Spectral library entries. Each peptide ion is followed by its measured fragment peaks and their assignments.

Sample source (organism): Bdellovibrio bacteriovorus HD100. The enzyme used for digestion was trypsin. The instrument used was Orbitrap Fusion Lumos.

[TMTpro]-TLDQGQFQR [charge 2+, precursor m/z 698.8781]
225.04 1
226.82 8
230.17 6
232.18 2
239.09 2
268.14 3
269.12 3
276.13 3 QF internal
286.15 6 y2-NH3
297.12 2
303.18 2 y2
305.22 3 tag ion
314.15 2 QGQ internal
317.69 1
362.24 1
378.27 2 a1
381.72 2
388.25 1
398.18 1
399.17 2
401.22 1
406.26 12 b1
410.23 4
412.14 1
416.19 5
429.17 1 DQGQ internal
433.22 5 y3-NH3
450.24 5 y3
461.21 2 QGQF internal
474.26 1
501.33 1 b2-H2O
519.35 8 b2
524.28 1
532.30 1
537.29 1
546.29 2
561.28 1 y4-NH3
567.81 1
578.30 2 y4
581.81 5
617.32 3
634.37 39 b3
635.32 7 y5
651.40 2
676.86 4
689.87 7 parent-H2O++
690.36 5 parent-NH3++
728.35 1
729.33 1
734.44 2 a4
745.37 7
746.36 14 y6-NH3
762.43 9 b4
763.38 100 y6
773.36 1
819.45 8 b5
836.48 3
861.39 3 y7-NH3
878.41 10 y7
919.51 3 a6
930.49 1 b6-NH3
947.51 15 b6
974.46 1 y8-NH3
991.49 11 y8
1066.58 1 a7
1092.54 6
1094.58 6 b7
1149.56 3
1164.58 5
1167.58 9
1175.57 2
1178.58 1
1193.59 1
1194.61 2
1223.61 10
1224.60 10
1235.61 63
1237.61 58
1241.63 57
Confidence: 0.99